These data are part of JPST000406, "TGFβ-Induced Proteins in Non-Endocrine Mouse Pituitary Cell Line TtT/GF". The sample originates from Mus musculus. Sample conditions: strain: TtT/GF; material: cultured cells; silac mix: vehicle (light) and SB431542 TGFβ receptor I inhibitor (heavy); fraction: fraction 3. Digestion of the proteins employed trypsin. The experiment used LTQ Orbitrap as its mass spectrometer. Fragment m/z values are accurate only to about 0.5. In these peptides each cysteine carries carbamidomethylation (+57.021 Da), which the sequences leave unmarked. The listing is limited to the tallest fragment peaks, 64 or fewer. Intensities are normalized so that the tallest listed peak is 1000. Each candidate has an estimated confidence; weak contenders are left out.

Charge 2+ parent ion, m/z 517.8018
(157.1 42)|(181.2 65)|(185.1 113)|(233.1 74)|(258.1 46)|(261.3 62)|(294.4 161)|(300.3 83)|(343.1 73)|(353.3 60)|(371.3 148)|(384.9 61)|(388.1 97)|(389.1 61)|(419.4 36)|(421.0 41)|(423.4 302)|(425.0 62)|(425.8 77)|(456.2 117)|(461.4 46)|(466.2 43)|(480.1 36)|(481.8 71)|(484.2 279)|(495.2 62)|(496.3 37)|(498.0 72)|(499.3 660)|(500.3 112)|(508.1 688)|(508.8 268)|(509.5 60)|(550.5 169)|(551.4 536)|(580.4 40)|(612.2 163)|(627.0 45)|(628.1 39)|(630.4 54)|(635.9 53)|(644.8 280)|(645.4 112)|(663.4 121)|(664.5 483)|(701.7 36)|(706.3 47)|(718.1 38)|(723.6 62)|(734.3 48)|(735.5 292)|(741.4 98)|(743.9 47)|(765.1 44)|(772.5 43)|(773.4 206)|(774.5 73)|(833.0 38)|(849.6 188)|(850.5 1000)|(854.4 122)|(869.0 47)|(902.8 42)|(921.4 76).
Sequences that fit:
1. LADALQELR[+6.0201] (high, 99%)
Modifications: a heavy SILAC label on R9
Error: +2.6 ppm
Intensity explained: 49%
Backbone bonds with an ion: 8 of 8
Taxon: Mus musculus
Neutral mass: 1033.589 Da
Order not shown by the fragments: none
Explained peaks: 181.2 y1, 294.4 y2, 423.4 y3, 551.4 y4, 664.5 y5, 735.5 y6, 850.5 y7, 921.4 y8, 185.1 b2, 300.3 b3, 371.3 b4, 484.2 b5, 612.2 b6, 741.4 b7, 854.4 b8, 353.3 b4-H2O, 466.2 b5-H2O, 157.1 a2, 508.8 parent-H2O++